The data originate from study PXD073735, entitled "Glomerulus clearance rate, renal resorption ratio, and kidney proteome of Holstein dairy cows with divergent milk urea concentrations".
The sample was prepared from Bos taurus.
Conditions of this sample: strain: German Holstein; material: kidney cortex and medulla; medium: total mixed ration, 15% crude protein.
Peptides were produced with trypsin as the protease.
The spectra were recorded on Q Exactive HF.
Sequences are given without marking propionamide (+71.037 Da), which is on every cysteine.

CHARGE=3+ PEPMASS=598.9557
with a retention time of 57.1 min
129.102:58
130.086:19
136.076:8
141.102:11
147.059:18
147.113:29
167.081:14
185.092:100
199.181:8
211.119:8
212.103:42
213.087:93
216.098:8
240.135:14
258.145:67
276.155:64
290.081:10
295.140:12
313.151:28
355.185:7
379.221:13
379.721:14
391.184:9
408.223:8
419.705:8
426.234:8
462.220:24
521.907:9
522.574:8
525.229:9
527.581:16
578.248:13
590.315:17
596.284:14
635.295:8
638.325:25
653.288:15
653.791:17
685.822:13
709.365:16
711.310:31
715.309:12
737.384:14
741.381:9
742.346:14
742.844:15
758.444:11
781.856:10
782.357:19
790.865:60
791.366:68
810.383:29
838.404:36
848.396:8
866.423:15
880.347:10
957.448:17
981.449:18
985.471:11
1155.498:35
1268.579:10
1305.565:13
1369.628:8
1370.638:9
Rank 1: ARPPSEAEFVDCFQK, probability 99%
Modified residues: only the fixed ones; Precursor mass error: +2.6 ppm; Matched intensity: 27%; Bond coverage: 7 of 14; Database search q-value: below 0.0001
Fragment assignments:
129.102:58 [y1-H2O]
130.086:19 [y1-NH3]
136.076:8 [unknown]
141.102:11 [unknown]
147.059:18 [unknown]
147.113:29 [y1]
167.081:14 [unknown]
185.092:100 [unknown]
199.181:8 [unknown]
211.119:8 [b2-NH3]
212.103:42 [unknown]
213.087:93 [unknown]
216.098:8 [unknown]
240.135:14 [unknown]
258.145:67 [y2-NH3]
276.155:64 [unknown]
290.081:10 [unknown]
295.140:12 [unknown]
313.151:28 [unknown]
355.185:7 [b7(2+)]
379.221:13 [unknown]
379.721:14 [unknown]
391.184:9 [unknown]
408.223:8 [unknown]
419.705:8 [b8(2+)]
426.234:8 [unknown]
462.220:24 [unknown]
521.907:9 [unknown]
522.574:8 [unknown]
525.229:9 [unknown]
527.581:16 [unknown]
578.248:13 [unknown]
590.315:17 [unknown]
596.284:14 [y4]
635.295:8 [unknown]
638.325:25 [b6]
653.288:15 [unknown]
653.791:17 [unknown]
685.822:13 [unknown]
709.365:16 [b7]
711.310:31 [y5]
715.309:12 [unknown]
737.384:14 [unknown]
741.381:9 [unknown]
742.346:14 [unknown]
742.844:15 [unknown]
758.444:11 [unknown]
781.856:10 [unknown]
782.357:19 [unknown]
790.865:60 [unknown]
791.366:68 [unknown]
810.383:29 [y6]
838.404:36 [b8]
848.396:8 [unknown]
866.423:15 [unknown]
880.347:10 [unknown]
957.448:17 [y7]
981.449:18 [unknown]
985.471:11 [b9]
1155.498:35 [unknown]
1268.579:10 [unknown]
1305.565:13 [unknown]
1369.628:8 [unknown]
1370.638:9 [unknown]